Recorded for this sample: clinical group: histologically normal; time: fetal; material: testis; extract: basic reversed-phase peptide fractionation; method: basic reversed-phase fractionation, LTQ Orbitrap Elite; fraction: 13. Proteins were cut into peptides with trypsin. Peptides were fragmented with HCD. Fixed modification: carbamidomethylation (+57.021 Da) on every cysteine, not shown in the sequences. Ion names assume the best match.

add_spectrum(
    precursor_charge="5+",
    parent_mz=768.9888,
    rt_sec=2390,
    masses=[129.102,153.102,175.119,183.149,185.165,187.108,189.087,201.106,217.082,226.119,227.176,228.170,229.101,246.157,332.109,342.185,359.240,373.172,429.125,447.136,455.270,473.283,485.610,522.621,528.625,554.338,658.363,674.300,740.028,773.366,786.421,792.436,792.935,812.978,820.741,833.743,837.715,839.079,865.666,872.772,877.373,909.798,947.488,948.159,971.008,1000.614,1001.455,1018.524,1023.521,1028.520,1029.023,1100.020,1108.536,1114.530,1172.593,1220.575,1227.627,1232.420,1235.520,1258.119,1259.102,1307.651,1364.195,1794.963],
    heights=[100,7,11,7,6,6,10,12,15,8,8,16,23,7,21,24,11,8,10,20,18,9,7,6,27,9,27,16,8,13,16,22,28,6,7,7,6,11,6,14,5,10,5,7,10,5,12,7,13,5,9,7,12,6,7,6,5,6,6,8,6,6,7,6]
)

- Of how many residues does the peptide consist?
  Residue count: 34.

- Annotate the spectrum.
  y14(2+) 13C = 792.935, y14(3+) = 528.625, y6 = 658.363, internal PMI = 342.185, y14(2+) = 792.436, internal DTD = 332.109, internal DTDD = 447.136, y4-H2O = 455.270, b6 = 674.300, b2 = 228.170, y7 = 786.421, b7 = 773.366, y27(3+) = 1023.521, b9 = 1001.455, y19(2+) = 1108.536, y1 = 175.119, y3 = 359.240, y22(3+) = 839.079, y17(2+) = 971.008, y24(3+) = 909.798, y18(2+) 13C = 1029.023, internal PMILV = 554.338, y4 = 473.283, y22(2+) = 1258.119, y20(2+) = 1172.593, y24(2+) = 1364.195, y19-NH3(2+) = 1100.020, y13(3+) = 485.610, y2 = 246.157, b10 = 1114.530, y23(2+) = 1307.651, y25(3+) = 947.488, b11 = 1227.627, y18(2+) = 1028.520

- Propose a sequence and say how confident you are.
  VKDTDDVPMILVGNKCDLEDERVVGKEQGQNLAR
Conf.: very strong

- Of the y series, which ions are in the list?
  y1, y2, y3, y4, y6, y7, y13, y14, y17, y18, y19, y20, y22, y23, y24, y25 and y27.

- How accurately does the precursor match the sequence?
  Calc. m/z 768.9902, error -1.8 ppm.

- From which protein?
  Ras-related protein Rap-1b (RAP1B, P61224), residues 103 to 136; number of other genes with the same peptide: 1.